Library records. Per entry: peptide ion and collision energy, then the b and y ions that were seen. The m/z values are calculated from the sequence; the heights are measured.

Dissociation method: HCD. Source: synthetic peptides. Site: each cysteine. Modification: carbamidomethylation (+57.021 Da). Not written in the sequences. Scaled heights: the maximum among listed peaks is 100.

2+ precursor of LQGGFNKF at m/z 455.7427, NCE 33
166.086 84 y(1)
242.150 55 b(2)
294.181 69 y(2)
408.224 31 y(3)
555.293 10 y(4)
612.314 12 y(5)
669.336 100 y(6)
797.394 17 y(7)

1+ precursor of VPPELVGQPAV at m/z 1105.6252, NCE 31
189.123 4 y(2)
197.128 15 b(2)
286.176 28 y(3)
294.181 3 b(3)
414.235 4 y(4)
423.224 12 b(4)
536.308 100 b(5)
635.376 50 b(6)
683.409 2 y(7)
692.398 15 b(7)
820.456 100 b(8)
909.504 6 y(9)
917.509 4 b(9)
988.546 8 b(10)
1006.557 36 y(10)

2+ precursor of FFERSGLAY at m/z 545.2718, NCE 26
182.081 83 y(1)
253.118 42 y(2)
295.144 10 b(2)
362.674 1 b(6)^2
419.216 7 b(7)^2
424.187 1 b(3)
454.735 8 b(8)^2
471.738 1 y(8)^2
580.288 6 b(4)
666.357 7 y(6)
724.341 9 b(6)
795.400 55 y(7)
837.425 74 b(7)
908.462 100 b(8)
942.468 19 y(8)

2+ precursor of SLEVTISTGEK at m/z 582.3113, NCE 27
147.113 3 y(1)
201.123 100 b(2)
276.155 1 y(2)
330.166 71 b(3)
333.177 8 y(3)
368.198 6 y(7)^2
429.234 12 b(4)
434.225 12 y(4)
482.253 4 y(9)^2
521.257 45 y(5)
530.282 6 b(5)
538.795 2 y(10)^2
634.341 31 y(6)
735.388 100 y(7)
834.457 72 y(8)
963.499 98 y(9)

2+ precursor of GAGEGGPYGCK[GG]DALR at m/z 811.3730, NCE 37
129.066 11 b(2)
175.119 26 y(1)
186.087 14 b(3)
288.203 8 y(2)
315.130 2 b(4)
359.240 43 y(3)
467.232 2 y(7)^2
474.267 17 y(4)
548.764 4 y(8)^2
597.290 21 y(9)^2
625.801 6 y(10)^2
654.312 2 y(11)^2
716.405 16 y(5)
876.436 32 y(6)
933.457 100 y(7)
1096.520 39 y(8)
1193.573 43 y(9)
1250.595 20 y(10)
1307.616 34 y(11)
1436.659 1 y(12)
1493.680 3 y(13)

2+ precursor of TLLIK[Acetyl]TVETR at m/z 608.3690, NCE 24
175.119 3 y(1)
215.139 61 b(2)
276.167 13 y(2)
328.223 54 b(3)
388.219 9 y(6)^2
405.209 13 y(3)
441.307 13 b(4)
444.761 23 y(7)^2
501.303 100 y(8)^2
504.278 14 y(4)
557.845 4 y(9)^2
605.325 50 y(5)
611.413 10 b(5)
712.460 2 b(6)
775.431 77 y(6)
811.529 1 b(7)
888.515 56 y(7)
940.571 1 b(8)
1001.599 48 y(8)

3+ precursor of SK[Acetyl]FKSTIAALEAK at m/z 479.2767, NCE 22
147.113 1 y(1)
218.150 12 y(2)
230.642 1 y(4)^2
258.145 15 b(2)
266.160 5 y(5)^2
301.679 22 y(6)^2
347.193 8 y(3)
358.221 7 y(7)^2
361.198 10 b(6)^2
405.213 4 b(3)
417.740 16 b(7)^2
453.258 14 b(8)^2
460.277 26 y(4)
488.777 9 b(9)^2
516.308 3 y(10)^2
531.314 54 y(5)
533.308 1 b(4)
545.319 3 b(10)^2
589.843 32 y(11)^2
602.351 100 y(6)
609.840 1 b(11)^2
620.340 1 b(5)
715.435 10 y(7)
721.388 40 b(6)
834.472 12 b(7)
903.515 3 y(9)
905.509 5 b(8)
976.546 4 b(9)

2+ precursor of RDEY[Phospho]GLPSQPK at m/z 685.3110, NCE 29
147.113 5 y(1)
244.166 100 y(2)
272.135 9 b(2)
372.224 4 y(3)
401.178 3 b(3)
456.187 3 b(7)^2
459.256 2 y(4)
556.309 25 y(5)
701.229 4 b(5)
814.313 59 b(6)
911.366 5 b(7)
969.444 3 y(8)
998.398 8 b(8)
1098.487 17 y(9)
1126.456 61 b(9)
1213.514 1 y(10)

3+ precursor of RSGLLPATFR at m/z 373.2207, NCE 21
175.119 2 y(1)
296.166 100 y(5)^2
301.162 4 b(3)
312.695 2 b(6)^2
322.187 2 y(2)
352.708 1 y(6)^2
414.246 99 b(4)
423.235 20 y(3)
494.272 27 y(4)
527.330 68 b(5)
591.325 84 y(5)

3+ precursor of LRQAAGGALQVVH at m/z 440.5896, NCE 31
156.077 94 y(1)
199.629 5 b(3)^2
235.148 6 b(4)^2
241.640 2 y(4)^2
255.145 55 y(2)
270.192 6 b(2)
270.666 2 b(5)^2
298.182 22 y(5)^2
299.177 7 b(6)^2
327.688 8 b(7)^2
333.700 3 y(6)^2
354.214 45 y(3)
363.206 6 b(8)^2
390.722 2 y(8)^2
398.251 20 b(3)
426.240 7 y(9)^2
469.288 41 b(4)
482.272 51 y(4)
525.788 2 y(11)^2
540.325 28 b(5)
595.356 41 y(5)
597.347 23 b(6)
654.368 77 b(7)
666.393 7 y(6)
723.415 5 y(7)
725.405 100 b(8)
780.436 16 y(8)
838.489 8 b(9)
966.548 2 b(10)

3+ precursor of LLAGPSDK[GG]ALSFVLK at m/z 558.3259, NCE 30
147.113 9 y(1)
227.175 35 b(2)
260.197 14 y(2)
298.213 4 b(3)
355.234 1 b(4)
359.265 4 y(3)
506.334 5 y(4)
510.316 3 y(8)^2
567.830 2 y(9)^2
593.366 19 y(5)
611.346 1 y(10)^2
659.872 67 y(11)^2
688.383 43 y(12)^2
706.450 16 y(6)
723.901 100 y(13)^2
777.487 15 y(7)
780.443 20 y(14)^2
967.521 2 b(9)
1019.625 5 y(8)
1134.652 4 y(9)
1221.684 3 y(10)

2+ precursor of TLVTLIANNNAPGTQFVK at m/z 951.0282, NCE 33
147.113 9 y(1)
215.139 42 b(2)
246.181 3 y(2)
314.207 15 b(3)
393.250 20 y(3)
415.255 15 b(4)
521.308 6 y(4)
528.339 14 b(5)
641.423 5 b(6)
679.377 2 y(6)
776.430 100 y(7)
847.467 18 y(8)
961.510 12 y(9)
1075.553 8 y(10)
1125.626 3 b(11)
1189.596 23 y(11)
1260.633 31 y(12)
1373.717 13 y(13)

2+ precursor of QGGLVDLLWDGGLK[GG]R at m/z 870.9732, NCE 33
175.119 10 y(1)
186.087 7 b(2)
243.109 16 b(3)
356.193 18 b(4)
417.257 5 y(2)
455.261 4 b(5)
530.341 3 y(3)
570.288 7 b(6)
587.362 5 y(4)
644.384 60 y(5)
683.372 5 b(7)
693.380 1 y(11)^2
759.411 45 y(6)
778.433 4 y(13)^2
796.456 2 b(8)
945.490 100 y(7)
982.536 1 b(9)
1058.574 63 y(8)
1171.658 32 y(9)
1286.685 66 y(10)
1385.754 26 y(11)
1498.838 3 y(12)
1555.859 3 y(13)
1612.881 2 y(14)